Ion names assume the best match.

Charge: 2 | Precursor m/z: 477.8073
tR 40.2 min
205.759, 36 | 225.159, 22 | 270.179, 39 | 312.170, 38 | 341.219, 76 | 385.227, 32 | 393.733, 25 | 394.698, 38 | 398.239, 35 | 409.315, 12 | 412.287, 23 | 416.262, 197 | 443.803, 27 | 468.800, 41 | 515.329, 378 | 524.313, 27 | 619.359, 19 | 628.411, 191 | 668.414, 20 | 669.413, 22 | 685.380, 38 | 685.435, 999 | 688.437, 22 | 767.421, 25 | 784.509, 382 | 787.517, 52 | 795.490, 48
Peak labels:
mz,ion
270.179,b3
341.219,int(VLQ)
416.262,y3
468.800,prec-18(2+)
515.329,y4
628.411,y5
668.414,y6-17
685.435,y6
784.509,y7
Peptide: GLVGLVLQR [99%]
Modified residues: none
Precursor error: -2.3 ppm
Explained intensity: 81%
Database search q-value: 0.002
Measured neutral mass: 953.600 Da

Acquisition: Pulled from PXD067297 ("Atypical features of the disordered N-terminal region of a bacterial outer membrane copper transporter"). The specimen is from Caulobacter vibrioides NA1000. Recorded for this sample: strain: NA1000; medium: PYE. Digest: trypsin. Spectra were acquired on timsTOF Pro.